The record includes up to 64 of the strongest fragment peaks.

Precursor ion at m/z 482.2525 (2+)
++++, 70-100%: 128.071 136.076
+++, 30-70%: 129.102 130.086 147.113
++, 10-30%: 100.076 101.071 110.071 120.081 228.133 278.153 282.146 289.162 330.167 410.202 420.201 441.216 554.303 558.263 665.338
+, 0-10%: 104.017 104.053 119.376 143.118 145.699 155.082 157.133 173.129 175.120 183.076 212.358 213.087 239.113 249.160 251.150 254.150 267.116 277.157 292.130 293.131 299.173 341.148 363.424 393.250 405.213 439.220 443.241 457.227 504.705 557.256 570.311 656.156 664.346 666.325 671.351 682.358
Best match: [Gln->pyro-Glu]-QAVQLYMK (firm)
Formula: C44H70N10O12S
Monoisotopic mass: 962.4895 Da
Precursor mass error: +0.9 ppm
Backbone bonds with an ion: 6 of 7
Species: Bacillus subtilis
Precursor neutral mass: 962.490 Da
Residues whose order the peaks leave open: Q1-A2
Interpreted peaks:
- immonium Q, 101.071
- immonium M, 104.053
- y1-18, 129.102
- y1-17, 130.086
- immonium Y, 136.076
- y1, 147.113
- a2, 155.082
- b2, 183.076
- internal-VQ, 228.133
- a3, 254.150
- y2, 278.153
- b3, 282.146
- internal-AVQ, 299.173
- internal-QLY, 405.213
- b4, 410.202
- y3, 441.216
- y4, 554.303
- y5-17, 665.338
- y5, 682.358

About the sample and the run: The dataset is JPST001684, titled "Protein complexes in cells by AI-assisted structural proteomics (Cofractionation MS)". The sample originates from Bacillus subtilis subsp. subtilis str. 168. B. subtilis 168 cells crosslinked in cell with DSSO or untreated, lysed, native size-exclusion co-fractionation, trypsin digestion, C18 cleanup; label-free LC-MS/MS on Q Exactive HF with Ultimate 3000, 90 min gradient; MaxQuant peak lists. Experimental condition: strain: 168. enzyme=trypsin.